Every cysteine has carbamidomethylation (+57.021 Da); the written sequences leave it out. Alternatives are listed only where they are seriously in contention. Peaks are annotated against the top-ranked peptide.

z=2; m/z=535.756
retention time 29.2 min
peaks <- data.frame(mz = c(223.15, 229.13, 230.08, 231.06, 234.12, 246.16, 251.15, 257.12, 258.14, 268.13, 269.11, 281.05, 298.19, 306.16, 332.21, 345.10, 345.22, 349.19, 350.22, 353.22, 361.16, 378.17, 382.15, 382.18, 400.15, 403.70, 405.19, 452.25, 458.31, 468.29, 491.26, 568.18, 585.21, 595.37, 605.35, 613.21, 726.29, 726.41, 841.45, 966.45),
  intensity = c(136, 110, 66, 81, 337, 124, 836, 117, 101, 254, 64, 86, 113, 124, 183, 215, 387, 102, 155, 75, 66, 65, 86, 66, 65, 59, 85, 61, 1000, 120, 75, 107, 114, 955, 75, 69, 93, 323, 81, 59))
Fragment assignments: 246.16: y2 +AR; 345.22: y3 +V; 458.31: y4 +L; 595.37: y5 +H; 298.19: y5^2; 726.41: y6 +M; 231.06: b2 +DD; 345.10: b3 +N; 613.21: b5 +MH; 726.29: b6 +L; 229.13: y2-NH3; 585.21: a5; 223.15: int HL-CO; 230.08: int DN; 251.15: int HL; 269.11: int MH; 350.22: int HLV
Ranking: {"DDNMHLVAR": "99%"}
Monoisotopic mass: 1069.4975 Da | Share of listed intensity explained: 66% | Neutral mass: 1069.497 Da | Specificity: one end was not made by the enzyme | Residues the ladder does not order: A8-R9

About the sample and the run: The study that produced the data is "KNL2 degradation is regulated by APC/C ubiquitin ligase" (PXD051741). The sample originates from Arabidopsis thaliana. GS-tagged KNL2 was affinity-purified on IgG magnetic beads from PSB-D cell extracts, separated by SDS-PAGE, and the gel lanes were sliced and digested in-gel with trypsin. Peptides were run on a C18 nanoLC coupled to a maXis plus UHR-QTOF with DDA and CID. The sample: extract: IgG bead affinity purification, in-gel tryptic digest. Protein cleavage by trypsin. The instrument was maXis.